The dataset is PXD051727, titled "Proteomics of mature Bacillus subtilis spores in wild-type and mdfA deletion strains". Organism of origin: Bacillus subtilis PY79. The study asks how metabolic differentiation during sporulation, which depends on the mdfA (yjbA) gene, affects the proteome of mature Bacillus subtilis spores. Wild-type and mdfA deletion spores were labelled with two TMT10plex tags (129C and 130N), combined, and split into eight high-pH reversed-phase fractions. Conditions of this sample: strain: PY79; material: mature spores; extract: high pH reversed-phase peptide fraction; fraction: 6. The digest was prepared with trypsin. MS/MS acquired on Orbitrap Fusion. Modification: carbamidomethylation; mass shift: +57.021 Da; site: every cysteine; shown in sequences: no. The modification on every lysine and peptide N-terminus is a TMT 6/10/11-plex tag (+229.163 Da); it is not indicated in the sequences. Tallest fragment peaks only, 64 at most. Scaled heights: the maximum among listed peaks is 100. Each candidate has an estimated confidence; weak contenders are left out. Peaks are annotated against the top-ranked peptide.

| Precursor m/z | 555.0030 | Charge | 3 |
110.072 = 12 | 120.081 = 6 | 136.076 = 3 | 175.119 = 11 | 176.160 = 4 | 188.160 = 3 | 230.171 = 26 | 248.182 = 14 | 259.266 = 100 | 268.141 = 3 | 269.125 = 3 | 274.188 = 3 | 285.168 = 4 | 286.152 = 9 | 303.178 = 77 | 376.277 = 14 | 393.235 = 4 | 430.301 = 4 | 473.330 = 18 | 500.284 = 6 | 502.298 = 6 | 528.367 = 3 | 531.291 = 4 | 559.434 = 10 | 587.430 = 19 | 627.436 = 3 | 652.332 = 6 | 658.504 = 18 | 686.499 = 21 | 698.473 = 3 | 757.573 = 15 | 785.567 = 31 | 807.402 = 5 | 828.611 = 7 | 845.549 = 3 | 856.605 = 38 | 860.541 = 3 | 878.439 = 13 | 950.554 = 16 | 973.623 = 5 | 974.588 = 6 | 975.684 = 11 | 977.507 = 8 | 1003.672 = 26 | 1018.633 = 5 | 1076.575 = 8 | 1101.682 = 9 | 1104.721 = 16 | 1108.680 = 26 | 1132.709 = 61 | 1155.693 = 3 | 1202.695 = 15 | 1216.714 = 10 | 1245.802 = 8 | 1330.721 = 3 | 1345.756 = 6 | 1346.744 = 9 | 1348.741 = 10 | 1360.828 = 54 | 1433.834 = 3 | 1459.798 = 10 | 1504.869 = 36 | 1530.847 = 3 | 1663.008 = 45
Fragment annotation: y1 175.119, y2 303.178, y4 531.291, y6 807.402, y7 878.439, y8 977.507, y9 1076.575, b1 587.430, b2 686.499, b3 785.567, b4 856.605, b5 1003.672, b6 1132.709, b7 1245.802, b8 1360.828, y2-H2O 285.168, y2-NH3 286.152, a1 559.434, a2 658.504, a3 757.573, a4 828.611, a5 975.684, a6 1104.721, precursor 1663.008, Imm-F 120.081, tag ion 230.171
Sequences that fit:
1. KVVAFEIDQR | very strong
Formula: C70[13C]8H129N17[15N]2O20; Error: +0.1 ppm; Intensity explained: 58%; Backbone bonds with an ion: 9 of 9; Protein: Ribosomal RNA small subunit methyltransferase A (rsmA, P37468); Position in protein: 72-81; Taxon: Bacillus subtilis; Observed mass: 1661.987 Da; Order not fixed by the main ion series: none